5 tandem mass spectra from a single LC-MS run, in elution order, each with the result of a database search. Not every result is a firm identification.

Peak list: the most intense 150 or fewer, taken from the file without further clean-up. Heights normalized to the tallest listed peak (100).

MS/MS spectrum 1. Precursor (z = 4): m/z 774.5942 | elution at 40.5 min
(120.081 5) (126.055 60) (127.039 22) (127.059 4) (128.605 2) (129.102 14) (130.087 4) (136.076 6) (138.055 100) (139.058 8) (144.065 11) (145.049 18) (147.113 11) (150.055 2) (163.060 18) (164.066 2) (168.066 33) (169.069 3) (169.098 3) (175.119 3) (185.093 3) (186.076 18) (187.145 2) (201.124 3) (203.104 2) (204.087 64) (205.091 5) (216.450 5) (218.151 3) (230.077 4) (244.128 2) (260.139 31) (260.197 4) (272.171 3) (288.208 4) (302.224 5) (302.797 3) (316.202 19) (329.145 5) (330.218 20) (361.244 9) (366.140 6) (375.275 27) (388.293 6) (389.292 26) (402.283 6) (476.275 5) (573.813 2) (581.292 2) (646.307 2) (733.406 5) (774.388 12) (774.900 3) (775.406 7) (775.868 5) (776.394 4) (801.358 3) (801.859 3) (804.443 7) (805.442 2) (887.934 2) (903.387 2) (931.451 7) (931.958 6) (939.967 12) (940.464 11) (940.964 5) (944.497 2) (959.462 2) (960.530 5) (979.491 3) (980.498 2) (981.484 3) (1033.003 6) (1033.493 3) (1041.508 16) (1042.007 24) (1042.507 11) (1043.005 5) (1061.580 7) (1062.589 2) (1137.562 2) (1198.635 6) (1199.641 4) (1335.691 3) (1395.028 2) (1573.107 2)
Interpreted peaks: y1+ +K = 147.113, y2+ +I = 260.197, y3+ +T = 361.244, y4+ +D = 476.275, y7+ +GSL = 733.406, y8+ +A = 804.443, y10+ +GV = 960.530, y11+ +T = 1061.580, y12+ +H = 1198.635, y13+ +H = 1335.691, b2+ +DN = 230.077, b3+ +V = 329.145, y1-H2O+ = 129.102, y1-NH3+ = 130.087, b16-H2O++ = 801.358, HexNAc fragment oxonium = 138.055, HexNAc fragment oxonium = 144.065, HexNAc-2H2O oxonium = 168.066, HexNAc-H2O oxonium = 186.076, HexNAc oxonium = 204.087, HexHexNAc oxonium = 366.140, Y0++ = 939.967, Y1++ = 1041.508, int. VT = 201.124, HexNAc fragment oxonium iso1 = 139.058, HexNAc-2H2O oxonium iso1 = 169.069, HexNAc oxonium iso1 = 205.091, b16-H2O++ iso1 = 801.859, y8+ iso1 = 805.442, Y0++ iso1 = 940.464, Y0++ iso2 = 940.964, Y1++ iso1 = 1042.007, Y1++ iso2 = 1042.507, Y1++ iso3 = 1043.005, y11+ iso1 = 1062.589, y12+ iso1 = 1199.641
Sequence: DN(+1216.42)VTNHHTGVAGSLDTIK (confidence 0.90)
Modifications: an N-glycan of composition HexNAc2Hex5 on N2
Calculated monoisotopic mass: 3094.3460 Da
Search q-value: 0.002

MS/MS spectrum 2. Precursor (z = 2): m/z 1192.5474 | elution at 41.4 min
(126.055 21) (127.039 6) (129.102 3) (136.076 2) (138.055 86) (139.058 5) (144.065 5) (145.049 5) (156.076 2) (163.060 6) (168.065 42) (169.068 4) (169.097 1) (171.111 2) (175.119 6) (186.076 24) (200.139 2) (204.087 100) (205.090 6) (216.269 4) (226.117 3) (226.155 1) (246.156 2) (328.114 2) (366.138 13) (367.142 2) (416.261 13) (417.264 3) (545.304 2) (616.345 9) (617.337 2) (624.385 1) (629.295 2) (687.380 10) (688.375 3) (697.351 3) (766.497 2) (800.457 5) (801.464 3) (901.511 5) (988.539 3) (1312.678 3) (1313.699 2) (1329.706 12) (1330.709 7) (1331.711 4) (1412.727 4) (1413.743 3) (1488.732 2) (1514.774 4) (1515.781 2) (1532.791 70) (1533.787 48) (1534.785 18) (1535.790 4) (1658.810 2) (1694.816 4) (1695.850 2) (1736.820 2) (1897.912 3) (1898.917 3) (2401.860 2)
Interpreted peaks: y1+ +R = 175.119, y2+ +A = 246.156, y4+ +GL = 416.261, y5+ +E = 545.304, y6+ +A = 616.345, y7+ +A = 687.380, y8+ +L = 800.457, y9+ +T = 901.511, y10+ +S = 988.539, b2+ +LG = 171.111, b8-NH3+ = 697.351, a3+ = 200.139, HexNAc fragment oxonium = 138.055, HexNAc fragment oxonium = 144.065, HexNAc-2H2O oxonium = 168.065, HexNAc-H2O oxonium = 186.076, HexNAc oxonium = 204.087, HexHexNAc oxonium = 366.138, Y0+ = 1329.706, Y1+ = 1532.791, Y3+ = 1897.912, HexNAc fragment oxonium iso1 = 139.058, HexNAc-2H2O oxonium iso1 = 169.068, HexNAc oxonium iso1 = 205.090, HexHexNAc oxonium iso1 = 367.142, y4+ iso1 = 417.264, y8+ iso1 = 801.464, Y0+ iso1 = 1330.709, Y0+ iso2 = 1331.711, Y1+ iso1 = 1533.787, Y1+ iso2 = 1534.785, Y1+ iso3 = 1535.790, Y3+ iso1 = 1898.917
Sequence: LGGN(+1054.37)STLAAEGLAR (confidence 0.90)
Modifications: an N-glycan of composition HexNAc2Hex4 on N4
Calculated monoisotopic mass: 2383.0749 Da
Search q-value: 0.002

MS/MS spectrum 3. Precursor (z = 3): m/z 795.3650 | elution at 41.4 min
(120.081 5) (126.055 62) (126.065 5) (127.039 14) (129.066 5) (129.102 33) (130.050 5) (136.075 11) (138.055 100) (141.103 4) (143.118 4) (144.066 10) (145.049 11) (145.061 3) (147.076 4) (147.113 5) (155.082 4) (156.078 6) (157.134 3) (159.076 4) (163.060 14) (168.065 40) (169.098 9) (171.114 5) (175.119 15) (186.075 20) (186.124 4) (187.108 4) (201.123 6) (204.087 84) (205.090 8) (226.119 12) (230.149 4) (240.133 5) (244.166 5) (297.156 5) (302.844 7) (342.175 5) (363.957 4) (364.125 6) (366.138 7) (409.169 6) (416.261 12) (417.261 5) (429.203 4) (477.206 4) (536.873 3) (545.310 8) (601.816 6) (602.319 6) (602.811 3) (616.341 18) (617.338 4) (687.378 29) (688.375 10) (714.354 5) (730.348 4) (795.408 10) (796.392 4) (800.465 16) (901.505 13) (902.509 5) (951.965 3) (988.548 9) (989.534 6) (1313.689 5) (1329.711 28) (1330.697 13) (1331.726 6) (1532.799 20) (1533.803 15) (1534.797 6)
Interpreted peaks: y1+ +R = 175.119, y4+ +GLA = 416.261, y5+ +E = 545.310, y6+ +A = 616.341, y7+ +A = 687.378, y8+ +L = 800.465, y9+ +T = 901.505, y10+ +S = 988.548, b2+ +LG = 171.114, b4+ +GN = 342.175, b5+ +S = 429.203, a2+ = 143.118, HexNAc fragment oxonium = 138.055, HexNAc fragment oxonium = 144.066, HexNAc-2H2O oxonium = 168.065, HexNAc-H2O oxonium = 186.075, HexNAc oxonium = 204.087, HexHexNAc oxonium = 366.138, Y0+ = 1329.711, Y1+ = 1532.799, HexNAc oxonium iso1 = 205.090, y4+ iso1 = 417.261, y7+ iso1 = 688.375, y9+ iso1 = 902.509, Y1+ iso1 = 1533.803, Y1+ iso2 = 1534.797
Sequence: LGGN(+1054.37)STLAAEGLAR (confidence 0.90)
Modifications: an N-glycan of composition HexNAc2Hex4 on N4
Calculated monoisotopic mass: 2383.0749 Da
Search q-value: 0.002

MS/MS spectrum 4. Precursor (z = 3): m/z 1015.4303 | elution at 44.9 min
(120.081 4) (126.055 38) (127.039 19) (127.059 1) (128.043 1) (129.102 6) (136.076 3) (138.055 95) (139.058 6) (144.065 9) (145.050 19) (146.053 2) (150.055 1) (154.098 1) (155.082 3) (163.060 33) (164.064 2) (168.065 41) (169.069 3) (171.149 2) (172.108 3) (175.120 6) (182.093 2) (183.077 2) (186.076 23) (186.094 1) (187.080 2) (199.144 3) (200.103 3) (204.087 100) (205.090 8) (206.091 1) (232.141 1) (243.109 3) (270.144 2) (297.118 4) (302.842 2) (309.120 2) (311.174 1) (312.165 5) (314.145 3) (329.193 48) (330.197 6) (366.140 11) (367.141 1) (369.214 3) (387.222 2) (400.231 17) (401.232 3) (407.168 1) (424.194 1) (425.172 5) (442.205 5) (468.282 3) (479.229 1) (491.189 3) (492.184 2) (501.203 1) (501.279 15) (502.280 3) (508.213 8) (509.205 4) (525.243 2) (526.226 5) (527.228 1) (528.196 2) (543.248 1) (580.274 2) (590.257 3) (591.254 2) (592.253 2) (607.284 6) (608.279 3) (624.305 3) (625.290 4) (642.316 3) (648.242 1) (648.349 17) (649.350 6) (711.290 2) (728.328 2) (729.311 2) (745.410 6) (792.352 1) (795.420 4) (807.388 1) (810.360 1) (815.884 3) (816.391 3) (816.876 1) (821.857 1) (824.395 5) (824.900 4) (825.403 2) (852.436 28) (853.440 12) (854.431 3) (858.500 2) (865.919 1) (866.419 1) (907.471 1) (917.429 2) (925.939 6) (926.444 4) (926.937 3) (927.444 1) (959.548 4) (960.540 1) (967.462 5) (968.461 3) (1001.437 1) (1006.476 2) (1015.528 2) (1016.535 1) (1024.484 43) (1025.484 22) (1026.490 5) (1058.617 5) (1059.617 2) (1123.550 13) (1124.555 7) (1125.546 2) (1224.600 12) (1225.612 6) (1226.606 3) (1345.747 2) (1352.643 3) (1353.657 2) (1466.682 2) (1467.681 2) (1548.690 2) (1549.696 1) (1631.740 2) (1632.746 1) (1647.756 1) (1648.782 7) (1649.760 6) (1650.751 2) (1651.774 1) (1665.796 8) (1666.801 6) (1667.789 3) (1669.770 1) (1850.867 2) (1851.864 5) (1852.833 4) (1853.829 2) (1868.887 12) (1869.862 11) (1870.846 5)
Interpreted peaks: y1+ +R = 175.120, y2+ +G = 232.141, y3+ +P = 329.193, y4+ +A = 400.231, y5+ +T = 501.279, y6+ +F = 648.349, y7+ +F = 795.420, y8+ +G = 852.436, y9+ +D = 967.462, y10+ +G = 1024.484, y11+ +V = 1123.550, y12+ +T = 1224.600, y13+ +Q = 1352.643, b2+ +QA = 200.103, b3+ +N = 314.145, b4+ +Q = 442.205, b5+ +T = 543.248, b6+ +V = 642.316, y3-NH3+ = 312.165, y10-H2O+ = 1006.476, b2-H2O+ = 182.093, b2-NH3+ = 183.077, b3-NH3+ = 297.118, b4-H2O+ = 424.194, b4-NH3+ = 425.172, b5-H2O+ = 525.243, b5-NH3+ = 526.226, b6-H2O+ = 624.305, b6-NH3+ = 625.290, b10-NH3+ = 1001.437, a2+ = 172.108, HexNAc fragment oxonium = 138.055, HexNAc fragment oxonium = 144.065, HexNAc-2H2O oxonium = 168.065, HexNAc-H2O oxonium = 186.076, HexNAc oxonium = 204.087, HexHexNAc oxonium = 366.140, Hex2HexNAc oxonium = 528.196, Y0+ = 1665.796, Y1+ = 1868.887, int. PG = 155.082, int. NQ = 243.109, int. TAP = 270.144, imm F = 120.081, HexNAc fragment oxonium iso1 = 139.058, HexNAc-2H2O oxonium iso1 = 169.069, HexNAc-H2O oxonium iso1 = 187.080, HexNAc oxonium iso1 = 205.090, HexNAc oxonium iso2 = 206.091, y3+ iso1 = 330.197, HexHexNAc oxonium iso1 = 367.141, y4+ iso1 = 401.232, y5+ iso1 = 502.280, b5-NH3+ iso1 = 527.228, y6+ iso1 = 649.350, y8+ iso1 = 853.440, y9+ iso1 = 968.461, y10+ iso1 = 1025.484, y10+ iso2 = 1026.490, y11+ iso1 = 1124.555, y12+ iso1 = 1225.612, y12+ iso2 = 1226.606, y13+ iso1 = 1353.657, Y0+ iso1 = 1666.801
Sequence: QAN(+1378.48)QTVGDGFFTAPGR (confidence 0.90)
Modifications: an N-glycan of composition HexNAc2Hex6 on N3
Calculated monoisotopic mass: 3043.2664 Da
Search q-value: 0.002

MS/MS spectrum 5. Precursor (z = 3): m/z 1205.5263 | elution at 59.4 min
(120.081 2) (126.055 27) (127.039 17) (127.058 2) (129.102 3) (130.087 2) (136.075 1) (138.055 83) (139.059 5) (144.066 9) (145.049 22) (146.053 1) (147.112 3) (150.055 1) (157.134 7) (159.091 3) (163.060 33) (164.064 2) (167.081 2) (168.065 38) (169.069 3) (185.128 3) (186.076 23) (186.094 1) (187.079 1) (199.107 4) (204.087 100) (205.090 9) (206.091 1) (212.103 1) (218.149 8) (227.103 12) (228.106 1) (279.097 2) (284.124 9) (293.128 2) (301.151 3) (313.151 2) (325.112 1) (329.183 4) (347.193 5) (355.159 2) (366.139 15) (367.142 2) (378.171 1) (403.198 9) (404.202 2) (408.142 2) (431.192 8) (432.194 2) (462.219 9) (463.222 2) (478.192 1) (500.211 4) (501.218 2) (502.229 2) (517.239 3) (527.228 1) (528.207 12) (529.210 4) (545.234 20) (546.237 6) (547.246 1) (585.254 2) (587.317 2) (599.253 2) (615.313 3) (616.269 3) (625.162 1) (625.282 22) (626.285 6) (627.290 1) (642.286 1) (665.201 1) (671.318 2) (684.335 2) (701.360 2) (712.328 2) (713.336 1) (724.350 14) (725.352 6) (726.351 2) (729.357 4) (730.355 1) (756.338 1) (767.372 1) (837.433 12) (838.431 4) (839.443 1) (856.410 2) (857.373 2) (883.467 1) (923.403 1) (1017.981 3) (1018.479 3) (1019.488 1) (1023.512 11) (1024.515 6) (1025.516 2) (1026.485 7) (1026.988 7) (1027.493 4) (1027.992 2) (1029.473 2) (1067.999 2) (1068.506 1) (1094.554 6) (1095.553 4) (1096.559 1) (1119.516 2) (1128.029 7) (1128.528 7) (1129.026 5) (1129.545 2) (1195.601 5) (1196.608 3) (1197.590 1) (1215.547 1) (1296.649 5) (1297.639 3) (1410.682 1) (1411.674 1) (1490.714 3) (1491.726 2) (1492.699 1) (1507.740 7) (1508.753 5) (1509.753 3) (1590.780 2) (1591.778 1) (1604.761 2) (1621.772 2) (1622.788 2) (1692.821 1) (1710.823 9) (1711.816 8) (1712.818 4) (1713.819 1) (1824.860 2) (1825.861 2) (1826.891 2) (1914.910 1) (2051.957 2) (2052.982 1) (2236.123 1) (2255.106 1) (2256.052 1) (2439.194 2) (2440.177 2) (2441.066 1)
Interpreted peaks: no ion series assigned
Sequence: no reliable match

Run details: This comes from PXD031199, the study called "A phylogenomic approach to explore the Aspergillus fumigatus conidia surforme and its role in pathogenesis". The sample: material: conidial surface peptides (trypsin shaving); medium: potato dextrose agar. The protein sample was treated with trypsin for digestion. The mass spectrometer was Q Exactive HF.